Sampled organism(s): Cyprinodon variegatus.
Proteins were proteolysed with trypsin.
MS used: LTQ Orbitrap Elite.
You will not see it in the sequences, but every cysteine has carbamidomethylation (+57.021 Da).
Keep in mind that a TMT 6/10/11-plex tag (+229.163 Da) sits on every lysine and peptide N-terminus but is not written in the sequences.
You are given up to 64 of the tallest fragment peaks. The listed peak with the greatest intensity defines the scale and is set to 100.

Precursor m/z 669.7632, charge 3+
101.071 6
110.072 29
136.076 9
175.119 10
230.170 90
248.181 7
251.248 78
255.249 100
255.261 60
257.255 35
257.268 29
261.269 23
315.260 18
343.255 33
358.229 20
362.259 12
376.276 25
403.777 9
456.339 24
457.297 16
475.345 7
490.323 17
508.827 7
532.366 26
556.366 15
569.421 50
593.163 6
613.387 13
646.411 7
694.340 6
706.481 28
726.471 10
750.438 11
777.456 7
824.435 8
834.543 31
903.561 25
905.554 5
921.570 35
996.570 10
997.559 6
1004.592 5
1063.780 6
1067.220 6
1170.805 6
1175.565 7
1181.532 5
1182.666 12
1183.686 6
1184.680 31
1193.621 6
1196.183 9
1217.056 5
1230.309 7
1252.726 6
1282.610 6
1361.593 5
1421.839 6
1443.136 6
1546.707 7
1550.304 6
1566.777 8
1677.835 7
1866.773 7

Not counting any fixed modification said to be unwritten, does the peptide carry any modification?
No, none.

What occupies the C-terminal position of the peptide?
K = lysine.

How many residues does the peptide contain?
15 residues.

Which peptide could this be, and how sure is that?
1. LLIHQSLAGSIIGVK (0.99)

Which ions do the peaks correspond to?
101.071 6 imm. Q
110.072 29 imm. H
136.076 9 n/a
175.119 10 n/a
230.170 90 intact tag
248.181 7 n/a
251.248 78 n/a
255.249 100 n/a
255.261 60 n/a
257.255 35 n/a
257.268 29 n/a
261.269 23 n/a
315.260 18 a1
343.255 33 b1
358.229 20 n/a
362.259 12 n/a
376.276 25 y1
403.777 9 n/a
456.339 24 b2
457.297 16 n/a
475.345 7 y2
490.323 17 n/a
508.827 7 b7-18^2
532.366 26 y3
556.366 15 n/a
569.421 50 b3
593.163 6 n/a
613.387 13 n/a
646.411 7 n/a
694.340 6 n/a
706.481 28 b4
726.471 10 n/a
750.438 11 n/a
777.456 7 n/a
824.435 8 n/a
834.543 31 b5
903.561 25 b6-18
905.554 5 n/a
921.570 35 b6
996.570 10 n/a
997.559 6 n/a
1004.592 5 n/a
1063.780 6 n/a
1067.220 6 n/a
1170.805 6 n/a
1175.565 7 n/a
1181.532 5 n/a
1182.666 12 n/a
1183.686 6 n/a
1184.680 31 n/a
1193.621 6 n/a
1196.183 9 n/a
1217.056 5 n/a
1230.309 7 n/a
1252.726 6 n/a
1282.610 6 n/a
1361.593 5 n/a
1421.839 6 y12-17
1443.136 6 n/a
1546.707 7 n/a
1550.304 6 n/a
1566.777 8 n/a
1677.835 7 n/a
1866.773 7 n/a

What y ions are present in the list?
y1, y2 and y3.